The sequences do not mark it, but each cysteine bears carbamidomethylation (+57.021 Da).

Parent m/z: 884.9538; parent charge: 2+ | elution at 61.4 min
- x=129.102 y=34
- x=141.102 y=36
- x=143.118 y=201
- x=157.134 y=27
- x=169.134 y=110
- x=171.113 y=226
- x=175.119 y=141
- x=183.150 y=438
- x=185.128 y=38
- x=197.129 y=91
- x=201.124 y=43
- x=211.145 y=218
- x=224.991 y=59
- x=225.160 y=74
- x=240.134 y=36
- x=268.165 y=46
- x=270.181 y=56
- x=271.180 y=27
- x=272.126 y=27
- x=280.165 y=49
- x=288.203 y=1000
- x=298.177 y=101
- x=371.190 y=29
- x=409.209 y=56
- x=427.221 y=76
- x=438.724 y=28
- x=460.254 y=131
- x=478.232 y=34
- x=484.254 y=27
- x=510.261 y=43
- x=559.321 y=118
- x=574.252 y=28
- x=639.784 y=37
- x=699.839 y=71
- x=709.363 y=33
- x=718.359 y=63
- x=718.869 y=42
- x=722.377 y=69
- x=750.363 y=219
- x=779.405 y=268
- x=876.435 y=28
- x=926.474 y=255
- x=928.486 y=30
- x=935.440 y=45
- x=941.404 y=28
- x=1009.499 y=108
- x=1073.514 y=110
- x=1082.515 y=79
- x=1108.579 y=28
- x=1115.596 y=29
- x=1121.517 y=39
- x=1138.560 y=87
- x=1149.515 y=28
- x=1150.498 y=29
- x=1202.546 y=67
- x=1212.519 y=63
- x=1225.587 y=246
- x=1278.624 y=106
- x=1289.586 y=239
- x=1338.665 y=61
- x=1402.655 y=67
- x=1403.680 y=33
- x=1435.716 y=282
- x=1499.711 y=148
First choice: GLVPLSEM[Oxidation]FGYVGDLR
Conf.: 0.99
Runners-up: nothing close
Formula: C80H125N19O24S
Mass error: +3.7 ppm
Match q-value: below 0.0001
Precursor neutral mass: 1767.893 Da
Residues the ladder does not order: G1-L2, G13-D14
Fragment annotation:
y1: 175.119
y2: 288.203
y4: 460.254
y5: 559.321
y6: 722.377
y7: 779.405
y8: 926.474
y9: 1073.514
y10: 1202.546
y11: 1289.586
y12: 1402.655
y13: 1499.711
y13(2+): 750.363
b2: 171.113
b3: 270.181
y2-17: 271.180
y10-64: 1138.560
y11-64: 1225.587
y12-64: 1338.665
y13-64: 1435.716
a2: 143.118
prec-17(2+): 876.435
internal-VP-28: 169.134
internal-PL-28: 183.150
internal-VP: 197.129
internal-LS: 201.124
internal-PL: 211.145
internal-VGD: 272.126
internal-PLS-18: 280.165
internal-PLS: 298.177
internal-PLSE: 427.221
internal-PLSEM[Oxidation]: 574.252

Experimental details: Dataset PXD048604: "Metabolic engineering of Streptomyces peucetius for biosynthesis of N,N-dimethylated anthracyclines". Sample origin: Streptomyces peucetius subsp. caesius. The digest was prepared with trypsin. The instrument in this experiment was Q Exactive HF; ions were fragmented by HCD.